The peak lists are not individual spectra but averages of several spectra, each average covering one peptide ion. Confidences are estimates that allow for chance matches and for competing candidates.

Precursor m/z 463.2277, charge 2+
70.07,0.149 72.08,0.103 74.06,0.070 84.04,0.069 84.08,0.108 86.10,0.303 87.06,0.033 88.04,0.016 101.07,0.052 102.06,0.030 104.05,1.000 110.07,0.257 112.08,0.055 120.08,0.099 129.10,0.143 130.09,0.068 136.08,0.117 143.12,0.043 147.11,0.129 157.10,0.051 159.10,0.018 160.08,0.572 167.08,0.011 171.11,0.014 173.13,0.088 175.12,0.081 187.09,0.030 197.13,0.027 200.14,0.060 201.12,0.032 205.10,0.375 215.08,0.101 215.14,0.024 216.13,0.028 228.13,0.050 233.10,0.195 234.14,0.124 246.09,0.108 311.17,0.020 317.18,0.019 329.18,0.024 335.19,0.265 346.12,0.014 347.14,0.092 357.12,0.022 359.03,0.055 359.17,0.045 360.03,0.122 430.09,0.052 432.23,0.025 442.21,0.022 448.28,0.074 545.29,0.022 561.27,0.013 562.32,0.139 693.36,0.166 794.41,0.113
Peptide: MTMNITSK
P(correct): 99%
Modified residues: none | Calculated mass: 924.4409 Da | Backbone bonds with an ion: 7 of 7 | Order not fixed by the main ion series: none
Labelled peaks:
* 74.06 = imm(T)
* 84.08 = imm(K-NH3)
* 86.10 = imm(L/I)
* 87.06 = imm(N)
* 104.05 = imm(M)
* 129.10 = y_1-H2O
* 130.09 = y_1-NH3
* 147.11 = y_1
* 197.13 = int IT-H2O
* 200.14 = int NI-CO
* 205.10 = a_2
* 215.08 = b_2-H2O
* 215.14 = int IT
* 216.13 = y_2-H2O
* 228.13 = int NI
* 233.10 = b_2
* 234.14 = y_2
* 246.09 = int MN
* 311.17 = int NIT-H2O
* 317.18 = y_3-H2O
* 329.18 = int NIT
* 335.19 = y_3
* 346.12 = b_3-H2O
* 347.14 = int TMN
* 359.17 = int MNI
* 448.28 = y_4
* 545.29 = y_5-NH3
* 562.32 = y_5
* 693.36 = y_6
* 794.41 = y_7

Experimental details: The analysed material came from Escherichia coli. Fragmentation used: HCD.